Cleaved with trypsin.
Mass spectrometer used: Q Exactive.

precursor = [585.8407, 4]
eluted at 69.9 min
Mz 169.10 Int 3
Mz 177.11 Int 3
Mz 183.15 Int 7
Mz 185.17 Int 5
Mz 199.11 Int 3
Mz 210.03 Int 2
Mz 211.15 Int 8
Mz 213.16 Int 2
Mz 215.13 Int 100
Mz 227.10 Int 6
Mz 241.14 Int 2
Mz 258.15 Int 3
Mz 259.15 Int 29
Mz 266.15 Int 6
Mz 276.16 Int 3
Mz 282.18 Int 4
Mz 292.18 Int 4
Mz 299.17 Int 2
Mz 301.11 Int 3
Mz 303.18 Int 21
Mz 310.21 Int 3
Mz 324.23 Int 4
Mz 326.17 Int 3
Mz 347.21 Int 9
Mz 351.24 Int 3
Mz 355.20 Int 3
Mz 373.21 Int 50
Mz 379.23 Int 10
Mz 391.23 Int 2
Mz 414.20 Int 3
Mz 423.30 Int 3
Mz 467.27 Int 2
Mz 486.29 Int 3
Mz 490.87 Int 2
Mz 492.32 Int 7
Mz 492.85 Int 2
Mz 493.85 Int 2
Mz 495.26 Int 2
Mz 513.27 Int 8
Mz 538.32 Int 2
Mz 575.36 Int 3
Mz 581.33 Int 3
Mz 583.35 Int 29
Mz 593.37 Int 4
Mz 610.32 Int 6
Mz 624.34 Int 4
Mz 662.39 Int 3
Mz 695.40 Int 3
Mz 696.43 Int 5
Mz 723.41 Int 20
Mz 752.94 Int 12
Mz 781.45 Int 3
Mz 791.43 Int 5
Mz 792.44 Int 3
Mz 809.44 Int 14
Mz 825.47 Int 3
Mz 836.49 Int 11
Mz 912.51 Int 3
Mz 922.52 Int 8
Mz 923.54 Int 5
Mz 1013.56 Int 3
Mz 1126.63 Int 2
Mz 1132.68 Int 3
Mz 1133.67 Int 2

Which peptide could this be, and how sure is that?
VLGQDPLIPPALLTSEIPLPEK
Match confidence: 99%

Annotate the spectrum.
{"185.17": "a2", "213.16": "b2", "258.15": "y2-H2O", "266.15": "int(PPA)", "276.16": "y2", "282.18": "int(PAL)", "292.18": "y5++", "299.17": "int(LGQ)", "301.11": "int(GQD)", "324.23": "int(PLI)", "326.17": "int(DPL)", "355.20": "y3-H2O", "373.21": "y3", "379.23": "int(IPPA)", "414.20": "int(LGQD)", "486.29": "y4", "492.32": "int(PPALL)", "495.26": "b5-H2O", "513.27": "b5", "583.35": "y5", "593.37": "int(PPALLT)", "610.32": "b6", "695.40": "y13-H2O++", "696.43": "y6", "723.41": "b7", "752.94": "y14++", "825.47": "y7", "836.49": "b8", "912.51": "y8", "1013.56": "y9", "1126.63": "y10"}

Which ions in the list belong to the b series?
b2, b5, b6, b7 and b8.

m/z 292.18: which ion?
m/z 292.18 is due to y5++, that is, the last 5 residues (PLPEK), charge 2+.

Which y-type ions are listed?
y2, y3, y4, y5, y6, y7, y8, y9, y10 and y14.